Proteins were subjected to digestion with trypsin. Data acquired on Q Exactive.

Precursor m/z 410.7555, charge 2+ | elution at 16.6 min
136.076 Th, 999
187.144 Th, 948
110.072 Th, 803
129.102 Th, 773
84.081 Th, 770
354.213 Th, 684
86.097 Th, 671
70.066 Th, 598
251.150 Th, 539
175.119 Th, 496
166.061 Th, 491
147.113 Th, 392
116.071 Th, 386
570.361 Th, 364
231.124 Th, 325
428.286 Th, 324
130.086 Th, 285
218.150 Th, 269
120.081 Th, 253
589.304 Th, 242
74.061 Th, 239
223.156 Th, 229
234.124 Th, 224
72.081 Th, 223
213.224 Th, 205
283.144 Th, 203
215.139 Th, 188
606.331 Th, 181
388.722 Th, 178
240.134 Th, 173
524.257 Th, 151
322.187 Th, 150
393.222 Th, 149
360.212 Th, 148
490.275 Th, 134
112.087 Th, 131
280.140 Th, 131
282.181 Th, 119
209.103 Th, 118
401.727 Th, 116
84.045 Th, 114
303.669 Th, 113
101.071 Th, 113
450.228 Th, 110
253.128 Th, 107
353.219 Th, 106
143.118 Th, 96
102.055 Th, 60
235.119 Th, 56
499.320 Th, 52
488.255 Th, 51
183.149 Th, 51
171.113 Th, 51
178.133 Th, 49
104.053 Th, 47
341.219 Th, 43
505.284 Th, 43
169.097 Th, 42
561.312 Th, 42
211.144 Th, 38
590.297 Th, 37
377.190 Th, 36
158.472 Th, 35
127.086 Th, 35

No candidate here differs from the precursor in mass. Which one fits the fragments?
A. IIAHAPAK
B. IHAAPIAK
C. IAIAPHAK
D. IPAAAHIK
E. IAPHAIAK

Option B, IHAAPIAK. Per candidate, the matched b and y ions number 3 for A, 10 for B, 3 for C, 6 for D and 5 for E.

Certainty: 0.99
Peaks accounted for: 70.066: Imm-P, 84.081: Imm-K-17, 86.097: Imm-L/I, 110.072: Imm-H, 129.102: y1-18, 130.086: y1-17, 147.113: y1, 218.150: y2, 223.156: a2, 240.134: internal-AAP, 251.150: b2, 280.140: internal-HAA, 282.181: internal-API, 322.187: b3, 353.219: internal-AAPI, 354.213: y7(2+), 377.190: internal-HAAP, 393.222: b4, 428.286: y4, 490.275: b5, 499.320: y5, 570.361: y6